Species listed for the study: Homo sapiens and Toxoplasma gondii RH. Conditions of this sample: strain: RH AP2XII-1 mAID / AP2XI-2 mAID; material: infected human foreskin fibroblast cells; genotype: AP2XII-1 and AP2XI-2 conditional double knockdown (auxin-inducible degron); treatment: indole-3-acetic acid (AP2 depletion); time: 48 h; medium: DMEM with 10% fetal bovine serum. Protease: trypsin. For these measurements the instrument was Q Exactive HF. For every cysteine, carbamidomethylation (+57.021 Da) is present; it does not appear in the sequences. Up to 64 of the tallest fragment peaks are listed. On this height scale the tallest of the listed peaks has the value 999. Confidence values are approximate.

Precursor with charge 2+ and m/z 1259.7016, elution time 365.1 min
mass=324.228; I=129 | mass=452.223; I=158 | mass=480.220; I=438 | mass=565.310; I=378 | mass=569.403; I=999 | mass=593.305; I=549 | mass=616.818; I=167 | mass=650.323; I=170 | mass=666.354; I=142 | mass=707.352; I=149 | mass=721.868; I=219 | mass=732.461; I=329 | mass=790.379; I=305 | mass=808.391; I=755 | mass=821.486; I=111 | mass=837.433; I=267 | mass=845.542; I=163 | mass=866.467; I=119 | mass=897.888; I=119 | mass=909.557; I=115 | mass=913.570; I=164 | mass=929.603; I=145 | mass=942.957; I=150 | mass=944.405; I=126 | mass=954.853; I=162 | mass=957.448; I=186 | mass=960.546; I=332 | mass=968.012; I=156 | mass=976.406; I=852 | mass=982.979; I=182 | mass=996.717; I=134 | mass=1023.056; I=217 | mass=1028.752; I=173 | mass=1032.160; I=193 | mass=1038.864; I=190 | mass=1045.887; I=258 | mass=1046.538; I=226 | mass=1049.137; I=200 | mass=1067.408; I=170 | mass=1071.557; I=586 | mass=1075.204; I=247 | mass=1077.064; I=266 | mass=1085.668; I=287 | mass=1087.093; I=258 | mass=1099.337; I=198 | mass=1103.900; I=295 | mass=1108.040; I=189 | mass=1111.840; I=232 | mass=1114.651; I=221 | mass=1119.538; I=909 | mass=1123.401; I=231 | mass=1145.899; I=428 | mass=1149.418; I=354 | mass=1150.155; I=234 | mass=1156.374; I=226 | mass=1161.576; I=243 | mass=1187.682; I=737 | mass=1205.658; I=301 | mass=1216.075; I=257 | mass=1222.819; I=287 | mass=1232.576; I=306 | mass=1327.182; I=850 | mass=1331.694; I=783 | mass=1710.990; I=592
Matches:
#1 GVGEHIGGTPVDLVLNDLYPLIVK | highly likely
PTMs: none
Calculated monoisotopic mass: 2517.3843 Da
Error: +1.7 ppm
Bond coverage: 11 of 23
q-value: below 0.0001
Protein's organism: Toxoplasma gondii
Neutral mass: 2517.389 Da
Residues the ladder does not order: G1-H5, P10-D12, L15-D17, P20-K24
Marked peaks: 324.23: int PLI, 452.22: a(5), 480.22: b(5), 565.31: a(6), 569.40: y(5), 593.31: b(6), 616.82: b(13) 2+, 650.32: b(7), 666.35: b(14) 2+, 707.35: b(8), 732.46: y(6), 790.38: b(9)-H2O, 808.39: b(9), 837.43: b(17) 2+, 845.54: y(7), 1071.56: b(21)-H2O 2+, 1119.54: b(12), 1187.68: y(10), 1331.69: b(14), 1710.99: y(15)